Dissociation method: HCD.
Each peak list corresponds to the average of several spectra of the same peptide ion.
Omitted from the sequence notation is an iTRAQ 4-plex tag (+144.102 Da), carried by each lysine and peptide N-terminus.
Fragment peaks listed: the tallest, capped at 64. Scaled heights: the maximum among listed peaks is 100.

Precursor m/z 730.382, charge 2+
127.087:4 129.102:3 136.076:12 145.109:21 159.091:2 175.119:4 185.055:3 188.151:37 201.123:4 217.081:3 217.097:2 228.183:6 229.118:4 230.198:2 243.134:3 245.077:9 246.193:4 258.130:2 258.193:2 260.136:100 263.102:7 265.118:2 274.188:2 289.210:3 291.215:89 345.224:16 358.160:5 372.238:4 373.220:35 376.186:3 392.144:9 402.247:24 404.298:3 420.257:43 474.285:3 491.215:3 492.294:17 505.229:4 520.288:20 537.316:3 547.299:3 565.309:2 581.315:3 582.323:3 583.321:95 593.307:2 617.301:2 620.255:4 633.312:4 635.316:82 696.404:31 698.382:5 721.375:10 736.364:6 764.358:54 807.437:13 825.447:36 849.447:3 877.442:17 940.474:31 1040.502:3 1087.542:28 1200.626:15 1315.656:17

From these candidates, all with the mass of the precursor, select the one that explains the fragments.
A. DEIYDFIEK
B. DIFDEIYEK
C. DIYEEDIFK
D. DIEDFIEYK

B, sequence DIFDEIYEK.

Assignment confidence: very strong
Interpreted peaks:
* 260.136 = b1
* 583.321 = y3
* 291.215 = y1
* 635.316 = b4
* 764.358 = b5
* 420.257 = y2
* 825.447 = y5
* 373.220 = b2
* 940.474 = y6
* 696.404 = y4
* 1087.542 = y7
* 402.247 = y2-18
* 145.109 = whole tag
* 520.288 = b3
* 877.442 = b6
* 492.294 = a3
* 345.224 = a2
* 1200.626 = y8
* 807.437 = y5-18
* 136.076 = immonium Y
* 721.375 = precursor-18(2+)
* 392.144 = internal FDE
* 245.077 = internal DE
* 263.102 = internal FD
* 736.364 = a5
* 358.160 = internal DEI
* 505.229 = internal IFDE
* 849.447 = a6
* 1040.502 = b7
* 243.134 = internal EI
* 376.186 = internal IFD
* 217.081 = internal DE-28
* 274.188 = y1-17
* 617.301 = b4-18
* 565.309 = y3-18